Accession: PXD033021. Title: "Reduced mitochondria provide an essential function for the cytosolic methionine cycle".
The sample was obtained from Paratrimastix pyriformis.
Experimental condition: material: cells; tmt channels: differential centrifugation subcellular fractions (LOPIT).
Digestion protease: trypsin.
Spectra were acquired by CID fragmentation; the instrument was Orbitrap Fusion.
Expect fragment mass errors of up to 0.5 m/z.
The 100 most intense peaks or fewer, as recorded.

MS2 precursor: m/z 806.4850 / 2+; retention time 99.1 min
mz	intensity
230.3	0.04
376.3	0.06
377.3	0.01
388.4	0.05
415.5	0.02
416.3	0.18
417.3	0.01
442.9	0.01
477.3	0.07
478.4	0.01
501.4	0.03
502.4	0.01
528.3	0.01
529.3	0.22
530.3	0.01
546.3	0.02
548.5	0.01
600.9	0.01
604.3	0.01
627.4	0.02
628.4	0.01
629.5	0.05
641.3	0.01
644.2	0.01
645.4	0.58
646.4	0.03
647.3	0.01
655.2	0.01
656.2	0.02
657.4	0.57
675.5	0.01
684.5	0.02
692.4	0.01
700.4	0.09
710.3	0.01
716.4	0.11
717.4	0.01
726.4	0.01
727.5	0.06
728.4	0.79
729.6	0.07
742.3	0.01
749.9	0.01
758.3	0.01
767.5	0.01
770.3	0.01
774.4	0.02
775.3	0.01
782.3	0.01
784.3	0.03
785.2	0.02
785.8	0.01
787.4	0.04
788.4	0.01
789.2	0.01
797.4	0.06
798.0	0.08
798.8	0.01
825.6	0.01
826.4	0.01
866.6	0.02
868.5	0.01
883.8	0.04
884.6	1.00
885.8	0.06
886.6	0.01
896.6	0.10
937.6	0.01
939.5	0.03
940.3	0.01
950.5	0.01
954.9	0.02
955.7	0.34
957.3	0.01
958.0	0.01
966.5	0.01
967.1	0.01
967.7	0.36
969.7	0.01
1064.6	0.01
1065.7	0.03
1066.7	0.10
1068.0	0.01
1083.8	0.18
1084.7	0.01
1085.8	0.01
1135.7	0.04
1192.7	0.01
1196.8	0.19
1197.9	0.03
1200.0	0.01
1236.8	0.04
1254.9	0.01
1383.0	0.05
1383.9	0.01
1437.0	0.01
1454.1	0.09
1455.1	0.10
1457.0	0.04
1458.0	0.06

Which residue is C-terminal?
Residue: lysine (K).

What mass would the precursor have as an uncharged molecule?
1610.955 Da. Working: subtract the proton mass 1.00728 from the m/z, then multiply by 2.

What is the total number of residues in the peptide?
The peptide is 11 residues long.

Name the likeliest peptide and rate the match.
(tmt)-WLQAPAAPATK(tmt) 99%

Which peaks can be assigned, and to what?
884.6 (y7) | 728.4 (b4) | 645.4 (y4) | 657.4 (b3) | 967.7 (b7) | 955.7 (y8) | 529.3 (b2) | 1196.8 (y10) | 1083.8 (y9) | 416.3 (b1) | 716.4 (y5) | 896.6 (b6) | 1066.7 (y9-NH3) | 700.4 (a4) | 477.3 (y2) | 729.6 (b4 isotope) | 376.3 (y1) | 629.5 (a3) | 388.4 (a1) | 787.4 (y6) | 1236.8 (b10) | 1135.7 (b9) | 1197.9 (y10 isotope) | 501.4 (a2) | 646.4 (y4 isotope) | 939.5 (a7) | 1065.7 (y9-H2O) | 627.4 (y4-H2O) | 788.4 (y6 isotope) | 417.3 (b1 isotope) | 717.4 (y5 isotope) | 530.3 (b2 isotope) | 1084.7 (y9 isotope) | 478.4 (y2 isotope) | 377.3 (y1 isotope)